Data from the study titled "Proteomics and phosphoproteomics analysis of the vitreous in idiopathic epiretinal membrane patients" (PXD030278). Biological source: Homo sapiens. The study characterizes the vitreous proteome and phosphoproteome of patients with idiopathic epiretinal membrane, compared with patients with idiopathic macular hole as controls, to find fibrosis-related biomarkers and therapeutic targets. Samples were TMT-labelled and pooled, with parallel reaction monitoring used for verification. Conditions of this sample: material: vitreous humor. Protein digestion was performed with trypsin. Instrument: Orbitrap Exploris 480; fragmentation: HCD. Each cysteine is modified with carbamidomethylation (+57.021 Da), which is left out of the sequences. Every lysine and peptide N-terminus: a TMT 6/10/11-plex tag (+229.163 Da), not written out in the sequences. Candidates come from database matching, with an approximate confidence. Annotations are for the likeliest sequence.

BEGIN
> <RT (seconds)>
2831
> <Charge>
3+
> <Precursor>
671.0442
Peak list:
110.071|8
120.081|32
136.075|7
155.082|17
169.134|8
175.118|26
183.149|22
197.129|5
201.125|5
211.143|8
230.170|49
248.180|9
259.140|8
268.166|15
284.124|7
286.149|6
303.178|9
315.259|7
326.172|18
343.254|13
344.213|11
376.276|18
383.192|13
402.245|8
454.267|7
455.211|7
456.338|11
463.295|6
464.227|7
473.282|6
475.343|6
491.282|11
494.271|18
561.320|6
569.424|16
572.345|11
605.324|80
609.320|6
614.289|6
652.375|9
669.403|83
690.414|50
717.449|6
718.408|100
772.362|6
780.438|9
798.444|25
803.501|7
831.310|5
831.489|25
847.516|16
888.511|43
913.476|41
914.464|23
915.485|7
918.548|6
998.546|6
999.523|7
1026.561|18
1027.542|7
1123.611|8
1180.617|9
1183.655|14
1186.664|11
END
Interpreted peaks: y1 +R at 175.12 | y2 +Q at 303.18 | y3 +V at 402.25 | y4 +A at 473.28 | y5 +V at 572.35 | y6 +P at 669.40 | y7 +E at 798.44 | y8 +D at 913.48 | y9 +L at 1026.56 | y10 +P at 1123.61 | y11 +G at 1180.62 | b1 +N at 344.21 | b2 +F at 491.28 | b4 +GG at 605.32 | b5 +L at 718.41 | b6 +L at 831.49 | b7 +G at 888.51 | y2-NH3 at 286.15 | y6-NH3 at 652.38 | y7-H2O at 780.44 | a5 at 690.41 | a6 at 803.50 | GP internal at 155.08 | PV-CO internal at 169.13 | PL-CO internal at 183.15 | PV internal at 197.13 | PL internal at 211.14 | LGP internal at 268.17 | PLD internal at 326.17 | GPLD internal at 383.19 | PLDE internal at 455.21 | F immonium at 120.08 | intact tag at 230.17
Candidate: NFGGLLGPLDEPVAVQR
Match probability: 0.99
Modifications: only the fixed ones; Molecular formula: C88[13C]4H148N23[15N]O26; Monoisotopic mass: 2010.1101 Da; Mass error: +0.3 ppm; Backbone bonds with an ion: 15 of 16; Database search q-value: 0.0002; Source protein: Xylosyltransferase 2 (XYLT2, Q9H1B5); Neutral mass: 2010.111 Da; Stretches of unproven order: none